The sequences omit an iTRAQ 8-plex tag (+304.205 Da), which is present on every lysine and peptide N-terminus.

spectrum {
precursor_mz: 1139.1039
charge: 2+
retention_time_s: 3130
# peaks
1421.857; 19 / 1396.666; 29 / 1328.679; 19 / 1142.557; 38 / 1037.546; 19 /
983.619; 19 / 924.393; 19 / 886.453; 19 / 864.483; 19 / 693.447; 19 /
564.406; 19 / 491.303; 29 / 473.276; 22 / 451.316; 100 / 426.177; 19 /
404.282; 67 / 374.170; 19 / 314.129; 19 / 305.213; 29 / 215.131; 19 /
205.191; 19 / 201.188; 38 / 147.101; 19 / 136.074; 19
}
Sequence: VSPEFYDALEEELK
Match confidence: 99%
Modified residues: only the fixed ones
Formula: C90[13C]14H161N21[15N]2O33
Mass error: -4.6 ppm
Intensity explained: 54%
Cleavages seen: 7 of 13
Protein match: Transcription factor CBF/NF-Y/archaeal histone domain-containing protein (TEU_10710, A0A097QWD9)
Ion assignments:
* 451.316 = y1
* 564.406 = y2
* 693.447 = y3
* 404.282 = b1
* 491.303 = b2
* 864.483 = b5
* 1142.557 = b7
* 374.170 = int. PEF
* 136.074 = Imm-Y
* 305.213 = whole tag

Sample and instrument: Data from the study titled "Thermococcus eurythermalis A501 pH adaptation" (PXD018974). Derived from Thermococcus eurythermalis. The digest was prepared with trypsin. Acquired on TripleTOF 5600.